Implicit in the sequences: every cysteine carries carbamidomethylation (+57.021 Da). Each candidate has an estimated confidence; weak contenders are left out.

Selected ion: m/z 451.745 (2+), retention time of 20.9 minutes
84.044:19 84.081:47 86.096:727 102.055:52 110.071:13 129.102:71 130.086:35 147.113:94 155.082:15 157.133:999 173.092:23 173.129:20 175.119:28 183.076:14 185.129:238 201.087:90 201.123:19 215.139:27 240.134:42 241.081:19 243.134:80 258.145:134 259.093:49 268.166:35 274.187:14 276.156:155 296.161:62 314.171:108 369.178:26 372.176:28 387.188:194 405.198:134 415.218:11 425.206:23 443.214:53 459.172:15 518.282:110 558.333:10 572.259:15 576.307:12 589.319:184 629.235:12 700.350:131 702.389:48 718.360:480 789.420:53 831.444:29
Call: AIEAIEEK (confidence 0.99)
Molecular formula: C39H67N9O15
Share of listed intensity explained: 91%
Protein match: CAAX prenyl protease (TGME49_221170, A0A125YGE3)
Location: 420-427
Species: Toxoplasma gondii
Measured neutral mass: 901.475 Da
Order not fixed by the main ion series: none
Peaks accounted for:
a2 157.133
immonium L/I 86.096
y6 718.360
b2 185.129
y3-18 387.188
y5 589.319
y2 276.156
y3 405.198
y2-18 258.145
y6-18 700.350
y4 518.282
b3 314.171
y1 147.113
internal-EA 201.087
internal-IE 243.134
y1-18 129.102
b3-18 296.161
internal-EAIE 443.214
immonium E 102.055
internal-EE 259.093
immonium K-17 84.081
y1-17 130.086
y7 831.444
internal-IEE 372.176
internal-IE-28 215.139
internal-EA-28 173.092
immonium E-18 84.044
internal-EE-18 241.081
internal-EA-18 183.076

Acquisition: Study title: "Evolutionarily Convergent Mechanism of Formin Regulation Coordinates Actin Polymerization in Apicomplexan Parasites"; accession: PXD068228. The sample analysed here came from Toxoplasma gondii ME49. Recorded for this sample: strain: ME49; extract: in-gel tryptic digest. The peptides result from digestion with trypsin. Spectra from Orbitrap Eclipse.